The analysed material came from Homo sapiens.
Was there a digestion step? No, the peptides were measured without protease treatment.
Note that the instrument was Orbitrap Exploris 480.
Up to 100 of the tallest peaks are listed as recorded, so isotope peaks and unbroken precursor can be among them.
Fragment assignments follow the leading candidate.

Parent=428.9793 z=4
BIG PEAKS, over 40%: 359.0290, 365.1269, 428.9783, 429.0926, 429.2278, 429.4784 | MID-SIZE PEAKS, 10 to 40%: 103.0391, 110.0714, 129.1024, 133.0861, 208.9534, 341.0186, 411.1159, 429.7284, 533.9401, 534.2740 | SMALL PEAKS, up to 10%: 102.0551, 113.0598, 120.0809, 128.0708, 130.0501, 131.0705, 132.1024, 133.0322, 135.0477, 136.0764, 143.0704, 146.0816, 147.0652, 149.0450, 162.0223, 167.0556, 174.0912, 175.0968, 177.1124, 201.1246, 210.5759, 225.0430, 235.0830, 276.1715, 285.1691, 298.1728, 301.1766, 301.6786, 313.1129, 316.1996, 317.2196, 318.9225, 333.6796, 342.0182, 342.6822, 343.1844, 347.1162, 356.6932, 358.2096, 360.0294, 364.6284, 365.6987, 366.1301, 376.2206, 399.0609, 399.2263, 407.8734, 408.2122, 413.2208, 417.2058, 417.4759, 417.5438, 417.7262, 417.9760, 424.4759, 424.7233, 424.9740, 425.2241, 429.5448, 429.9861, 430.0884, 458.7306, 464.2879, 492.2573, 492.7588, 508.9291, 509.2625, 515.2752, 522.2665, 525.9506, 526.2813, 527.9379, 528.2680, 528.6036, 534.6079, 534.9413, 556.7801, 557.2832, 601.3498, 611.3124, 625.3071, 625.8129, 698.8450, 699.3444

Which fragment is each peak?
y1 132.1024; y3 317.2196; y4 464.2879; y5 601.3498; y5++ 301.1766; y6++ 365.6987; y8++ 458.7306; y9++ 515.2752; y11++++ 318.9225; y13+++ 525.9506; b4++ 285.1691; b5++ 342.6822; b6++ 399.2263; b8++ 492.2573; b9++ 556.7801; b10++ 625.3071; b10+++ 417.2058; b11++ 698.8450; b12+++ 508.9291; b13+++ 527.9379; y6-H2O++ 356.6932; b5-H2O++ 333.6796; prec-H2O++++ 424.4759; prec-NH3++++ 424.7233; prec++++ 428.9783; immonium E 102.0551; immonium H 110.0714; immonium F 120.0809; y5++ isotope 301.6786; b5++ isotope 343.1844; b10+++ isotope 417.5438; prec-NH3++++ isotope 424.9740; prec-NH3++++ 2nd isotope 425.2241; prec++++ isotope 429.2278; prec++++ 2nd isotope 429.4784; prec++++ 3rd isotope 429.7284; b8++ isotope 492.7588; b12+++ isotope 509.2625; y13+++ isotope 526.2813; b13+++ isotope 528.2680; b13+++ 2nd isotope 528.6036; b9++ isotope 557.2832; b10++ isotope 625.8129; b11++ isotope 699.3444

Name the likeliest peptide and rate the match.
HRFKDLGEEHFKGL (confidence 0.99)